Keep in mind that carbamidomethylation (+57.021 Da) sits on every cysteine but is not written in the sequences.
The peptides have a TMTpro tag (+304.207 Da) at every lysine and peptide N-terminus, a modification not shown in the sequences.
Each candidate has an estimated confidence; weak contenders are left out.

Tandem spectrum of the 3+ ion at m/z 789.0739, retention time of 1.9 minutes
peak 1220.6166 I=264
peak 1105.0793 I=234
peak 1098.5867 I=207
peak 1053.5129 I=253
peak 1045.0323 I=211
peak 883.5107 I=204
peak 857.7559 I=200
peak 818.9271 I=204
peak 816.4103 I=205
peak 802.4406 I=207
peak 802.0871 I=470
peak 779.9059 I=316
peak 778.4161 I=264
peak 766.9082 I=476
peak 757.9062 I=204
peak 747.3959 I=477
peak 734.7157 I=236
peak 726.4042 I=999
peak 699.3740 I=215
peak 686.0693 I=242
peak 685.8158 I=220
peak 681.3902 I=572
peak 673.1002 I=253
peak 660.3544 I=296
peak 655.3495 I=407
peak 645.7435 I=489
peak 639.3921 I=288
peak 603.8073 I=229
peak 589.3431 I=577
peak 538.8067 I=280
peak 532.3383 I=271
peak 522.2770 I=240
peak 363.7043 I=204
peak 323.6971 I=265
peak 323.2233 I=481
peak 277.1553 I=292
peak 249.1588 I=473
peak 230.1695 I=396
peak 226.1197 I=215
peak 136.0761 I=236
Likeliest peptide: unknown

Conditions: Sample source (organism): Homo sapiens. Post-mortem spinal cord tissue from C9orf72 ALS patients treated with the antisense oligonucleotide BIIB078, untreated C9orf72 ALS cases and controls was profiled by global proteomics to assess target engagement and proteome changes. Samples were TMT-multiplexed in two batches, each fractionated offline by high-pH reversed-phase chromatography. Conditions of this sample: run type: fraction series; material: spinal cord tissue; extract: high-pH reversed-phase peptide fraction; fraction: 05. Protein cleavage by trypsin. Instrument = Orbitrap Astral; fragmentation = HCD.